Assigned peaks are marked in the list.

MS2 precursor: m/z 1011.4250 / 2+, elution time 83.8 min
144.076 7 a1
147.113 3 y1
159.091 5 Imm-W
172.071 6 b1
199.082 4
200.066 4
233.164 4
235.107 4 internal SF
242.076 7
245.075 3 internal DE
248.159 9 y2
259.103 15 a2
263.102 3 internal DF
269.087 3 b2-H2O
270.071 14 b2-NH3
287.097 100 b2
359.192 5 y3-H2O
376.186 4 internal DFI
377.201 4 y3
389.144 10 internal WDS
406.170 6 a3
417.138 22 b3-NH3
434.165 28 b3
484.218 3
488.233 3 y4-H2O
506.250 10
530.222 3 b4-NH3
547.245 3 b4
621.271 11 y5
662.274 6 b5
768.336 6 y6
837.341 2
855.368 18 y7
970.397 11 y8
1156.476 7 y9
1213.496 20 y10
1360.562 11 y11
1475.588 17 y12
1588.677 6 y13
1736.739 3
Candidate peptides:
1) (cam)-NDFIDFGWDSFDEETK (confidence 0.60)
2) ND(cam)FIDFGWDSFDEETK (confidence 0.20)

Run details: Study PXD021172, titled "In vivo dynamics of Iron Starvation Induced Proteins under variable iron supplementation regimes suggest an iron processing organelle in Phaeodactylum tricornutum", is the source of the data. Organism: Phaeodactylum tricornutum. Protease used: trypsin. Instrument = Q Exactive Plus.